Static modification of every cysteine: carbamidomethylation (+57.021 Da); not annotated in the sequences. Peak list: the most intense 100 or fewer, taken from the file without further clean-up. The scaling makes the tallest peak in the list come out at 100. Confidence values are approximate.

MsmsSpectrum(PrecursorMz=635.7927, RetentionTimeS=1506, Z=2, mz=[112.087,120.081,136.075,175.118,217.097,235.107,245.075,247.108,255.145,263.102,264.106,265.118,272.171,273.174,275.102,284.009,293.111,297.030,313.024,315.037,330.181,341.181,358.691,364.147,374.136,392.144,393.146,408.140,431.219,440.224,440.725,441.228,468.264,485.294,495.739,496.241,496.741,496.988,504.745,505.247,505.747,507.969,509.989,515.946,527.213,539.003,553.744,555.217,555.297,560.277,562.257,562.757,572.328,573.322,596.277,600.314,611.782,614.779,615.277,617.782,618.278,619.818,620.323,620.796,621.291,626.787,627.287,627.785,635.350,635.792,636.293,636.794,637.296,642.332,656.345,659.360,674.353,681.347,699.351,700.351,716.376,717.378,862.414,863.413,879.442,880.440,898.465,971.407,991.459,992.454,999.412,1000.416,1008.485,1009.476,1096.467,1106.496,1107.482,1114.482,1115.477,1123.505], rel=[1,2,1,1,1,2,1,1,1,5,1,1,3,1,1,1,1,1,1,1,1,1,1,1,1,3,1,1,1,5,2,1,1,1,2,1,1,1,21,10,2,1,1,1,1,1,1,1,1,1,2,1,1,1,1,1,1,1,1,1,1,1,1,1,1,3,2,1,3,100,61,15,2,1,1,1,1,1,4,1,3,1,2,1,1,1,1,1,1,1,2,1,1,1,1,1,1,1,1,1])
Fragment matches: 112.087 imm(R-NH3) | 120.081 imm(F) | 136.075 imm(Y) | 175.118 y1 | 235.107 a2 | 245.075 int. DE | 255.145 y2-NH3 | 263.102 b2 | 264.106 b2 iso1 | 265.118 int. EY-CO | 272.171 y2 | 273.174 y2 iso1 | 275.102 int. EY-H2O | 293.111 int. EY | 330.181 y6²⁺ | 358.691 y7²⁺ | 364.147 a3 | 374.136 b3-H2O | 392.144 b3 | 393.146 b3 iso1 | 408.140 int. DEY | 431.219 y8-H2O²⁺ | 440.224 y8²⁺ | 440.725 y8²⁺ iso1 | 441.228 y8²⁺ iso2 | 468.264 y4-NH3 | 485.294 y4 | 495.739 y9-H2O²⁺ | 496.241 y9-H2O²⁺ iso1 | 496.741 y9-H2O²⁺ iso2 | 504.745 y9²⁺ | 505.247 y9²⁺ iso1 | 505.747 y9²⁺ iso2 | 553.744 y10-NH3²⁺ | 555.297 y5-NH3 | 562.257 y10²⁺ | 562.757 y10²⁺ iso1 | 572.328 y5 | 626.787 prec-H2O²⁺ | 627.287 prec-H2O²⁺ iso1 | 627.785 prec-H2O²⁺ iso2 | 635.792 prec²⁺ | 636.293 prec²⁺ iso1 | 636.794 prec²⁺ iso2 | 637.296 prec²⁺ iso3 | 642.332 y6-NH3 | 659.360 y6 | 699.351 y7-NH3 | 700.351 y7-NH3 iso1 | 716.376 y7 | 717.378 y7 iso1 | 862.414 y8-NH3 | 863.413 y8-NH3 iso1 | 879.442 y8 | 880.440 y8 iso1 | 991.459 y9-NH3 | 992.454 y9-NH3 iso1 | 999.412 b9 | 1000.416 b9 iso1 | 1008.485 y9 | 1096.467 b10 | 1123.505 y10
Best candidate: FDEYGSSGRPR
Reliability: 0.99
Modified residues: none | Elemental formula: C54H79N17O19 | Backbone bonds with an ion: 9 of 10 | Source protein: A disintegrin and metalloproteinase with thrombospondin motifs 18 (ADAMTS18, Q8TE60) | Measured neutral mass: 1269.571 Da

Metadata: The sample was obtained from Homo sapiens. Protease for the digest: trypsin. Fragmentation by HCD.